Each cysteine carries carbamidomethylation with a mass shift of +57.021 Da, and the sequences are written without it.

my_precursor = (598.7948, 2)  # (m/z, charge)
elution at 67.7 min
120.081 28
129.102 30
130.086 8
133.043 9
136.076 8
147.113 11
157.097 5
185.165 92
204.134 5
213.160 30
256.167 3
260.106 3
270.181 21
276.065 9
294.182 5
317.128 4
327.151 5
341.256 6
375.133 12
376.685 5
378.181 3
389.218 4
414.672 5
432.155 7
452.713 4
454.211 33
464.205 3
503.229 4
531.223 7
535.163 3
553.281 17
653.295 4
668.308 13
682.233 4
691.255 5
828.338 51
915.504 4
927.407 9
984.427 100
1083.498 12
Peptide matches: {"IVGVCDVCFK": "99%"}
Mods: only the fixed ones
Chemical formula: C52H85N13O15S2
Calculated mass: 1195.5730 Da
Precursor error: +1.7 ppm
Intensity explained: 89%
Measured neutral mass: 1195.575 Da
Identified fragments: imm(F) (120.081), y(1)-H2O (129.102), y(1)-NH3 (130.086), imm(C(cam)) (133.043), y(1) (147.113), int VG (157.097), a(2) (185.165), b(2) (213.160), int VGV (256.167), int VC (260.106), b(3) (270.181), int CD (276.065), y(2) (294.182), int GVC (317.128), int VCD (375.133), y(6)(2+) (414.672), int GVCD (432.155), y(3) (454.211), y(7)(2+) (464.205), int CDVC (535.163), y(4) (553.281), y(5) (668.308), y(6) (828.338), y(7) (927.407), y(8) (984.427), y(9) (1083.498)

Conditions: The biological source of the sample is Trichoplusia ni. Protein digestion was performed with trypsin. MS2 spectra: HCD, acquired on Orbitrap Exploris 480.